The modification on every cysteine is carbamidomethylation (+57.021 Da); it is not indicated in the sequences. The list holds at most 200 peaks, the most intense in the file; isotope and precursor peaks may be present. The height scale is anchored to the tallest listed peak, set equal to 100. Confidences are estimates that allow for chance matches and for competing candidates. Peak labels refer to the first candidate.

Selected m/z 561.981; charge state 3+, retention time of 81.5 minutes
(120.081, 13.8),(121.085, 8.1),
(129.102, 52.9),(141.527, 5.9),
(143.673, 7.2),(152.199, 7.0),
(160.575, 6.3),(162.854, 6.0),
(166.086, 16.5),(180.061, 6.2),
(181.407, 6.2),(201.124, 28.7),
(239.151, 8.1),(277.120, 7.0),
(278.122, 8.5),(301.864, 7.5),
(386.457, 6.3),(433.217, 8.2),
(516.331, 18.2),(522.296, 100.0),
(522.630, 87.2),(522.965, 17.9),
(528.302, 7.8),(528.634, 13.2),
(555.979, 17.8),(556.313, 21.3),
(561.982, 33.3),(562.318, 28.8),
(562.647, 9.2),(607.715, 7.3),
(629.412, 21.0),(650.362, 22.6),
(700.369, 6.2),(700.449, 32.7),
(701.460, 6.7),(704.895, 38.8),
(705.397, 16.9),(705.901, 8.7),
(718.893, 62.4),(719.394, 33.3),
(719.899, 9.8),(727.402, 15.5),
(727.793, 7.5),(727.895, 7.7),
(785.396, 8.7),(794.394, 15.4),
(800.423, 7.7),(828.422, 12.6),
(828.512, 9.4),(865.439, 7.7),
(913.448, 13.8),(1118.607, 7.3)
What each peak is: 785.396 [y6]; 913.448 [y8]; 516.331 [b4]; 629.412 [b5]; 700.449 [b6]; 828.512 [b8]; 650.362 [b12^2]; 718.893 [b13^2]; 239.151 [b2-NH3]; 555.979 [p-H2O^3]; 556.313 [p-NH3^3]; 561.982 [p^3]; 120.081 [immonium F]; 562.318 [p^3 13C]; 562.647 [p^3 13C2]; 719.394 [b13^2 13C]; 719.899 [b13^2 13C2]
Rank 1: VRFLLAAGADREHKT
How sure: 0.99
Mods: none | Calculated mass: 1682.9216 Da | Explained intensity: 39% | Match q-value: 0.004 | From protein: Ankyrin repeat domain-containing protein 17 isoform X1 (LOC113496677, A0A7E5VUF2) | Specificity: one end was not made by the enzyme | Residues the ladder does not order: V1-L4, D10-E12, K14-T15

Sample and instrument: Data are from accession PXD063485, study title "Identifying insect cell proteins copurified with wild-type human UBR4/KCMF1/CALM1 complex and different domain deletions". The analysed material came from Trichoplusia ni. Sample details: strain: High Five cells; material: purified recombinant human UBR4/KCMF1/CALM1 complex with copurified insect proteins; extract: HisTrap affinity and size-exclusion purification. Digestion was done with Asp-N. Mass spectrometer Orbitrap Exploris 480, fragmentation HCD.